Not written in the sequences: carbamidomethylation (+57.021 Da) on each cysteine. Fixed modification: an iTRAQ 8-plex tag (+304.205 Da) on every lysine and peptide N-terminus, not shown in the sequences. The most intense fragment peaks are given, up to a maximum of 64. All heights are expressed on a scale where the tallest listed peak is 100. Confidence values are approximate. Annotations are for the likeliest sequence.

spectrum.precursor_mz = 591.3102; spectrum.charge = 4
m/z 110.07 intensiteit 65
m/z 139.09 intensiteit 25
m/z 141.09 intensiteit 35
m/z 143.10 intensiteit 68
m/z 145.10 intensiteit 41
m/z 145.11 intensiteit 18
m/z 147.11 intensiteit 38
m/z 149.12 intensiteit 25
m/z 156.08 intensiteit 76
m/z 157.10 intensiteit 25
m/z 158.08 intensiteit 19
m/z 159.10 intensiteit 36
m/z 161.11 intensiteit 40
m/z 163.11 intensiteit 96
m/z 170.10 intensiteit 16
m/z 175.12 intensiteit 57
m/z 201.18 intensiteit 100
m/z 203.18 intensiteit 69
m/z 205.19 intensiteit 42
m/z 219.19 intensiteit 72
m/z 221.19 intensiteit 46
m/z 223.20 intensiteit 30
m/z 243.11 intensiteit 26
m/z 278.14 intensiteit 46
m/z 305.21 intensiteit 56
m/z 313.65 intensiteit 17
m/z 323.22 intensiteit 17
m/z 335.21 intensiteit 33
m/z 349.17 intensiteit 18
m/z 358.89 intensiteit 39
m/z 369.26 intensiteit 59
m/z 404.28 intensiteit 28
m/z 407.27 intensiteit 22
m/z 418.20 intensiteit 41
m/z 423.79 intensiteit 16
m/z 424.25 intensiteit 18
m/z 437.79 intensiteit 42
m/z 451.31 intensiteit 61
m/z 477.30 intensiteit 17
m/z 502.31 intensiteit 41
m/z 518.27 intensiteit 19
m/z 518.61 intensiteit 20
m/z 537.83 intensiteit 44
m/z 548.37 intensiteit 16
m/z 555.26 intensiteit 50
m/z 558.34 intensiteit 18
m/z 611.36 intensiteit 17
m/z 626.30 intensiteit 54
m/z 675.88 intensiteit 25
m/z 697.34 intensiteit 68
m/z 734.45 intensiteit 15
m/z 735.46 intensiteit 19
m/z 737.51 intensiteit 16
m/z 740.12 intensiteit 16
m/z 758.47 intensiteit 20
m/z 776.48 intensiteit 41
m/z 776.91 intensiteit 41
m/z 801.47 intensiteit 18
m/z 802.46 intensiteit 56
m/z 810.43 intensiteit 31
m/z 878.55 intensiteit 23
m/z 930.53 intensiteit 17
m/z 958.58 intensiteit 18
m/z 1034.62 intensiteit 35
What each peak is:
imm. H: 110.07
y1: 175.12
y4^2: 278.14
y5^2: 313.65
b3^3: 335.21
y6^2: 349.17
b4^3: 358.89
b1^2: 369.26
y3: 418.20
b2^2: 437.79
b3^2: 502.31
b8^3: 518.27
b4^2: 537.83
y4: 555.26
b5^2: 611.36
y5: 626.30
b6^2: 675.88
y6: 697.34
b1: 737.51
b8^2: 776.91
y7: 810.43
Rank 1: KHEAFESDLAAHQDR (very strong)
Intensity explained: 35%
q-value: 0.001
Protein: Actinin, alpha 4 (ACTN4, A0A0B8S0C5)
Neutral mass: 2361.212 Da
Order not shown by the fragments: S7-D8, Q13-D14

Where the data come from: The sample was obtained from Sus scrofa domesticus. Muscle lysed in SDS/urea buffer with PMSF, reduced with TCEP, alkylated with iodoacetamide, trypsin digested, iTRAQ 8-plex labelled, pooled and fractionated; nano-LC-MS/MS on an Orbitrap instrument. Recorded for this sample: run type: fraction series; strain: Duroc x Landrace x Large White crossbred; material: longissimus dorsi skeletal muscle; multiplexed diets: control (1.31% lysine), lysine deficiency (0.83% lysine), lysine rescue, pooled reference; fraction: 12. Digestion enzyme: trypsin. Tandem mass spectra were obtained on Orbitrap Fusion by means of HCD fragmentation.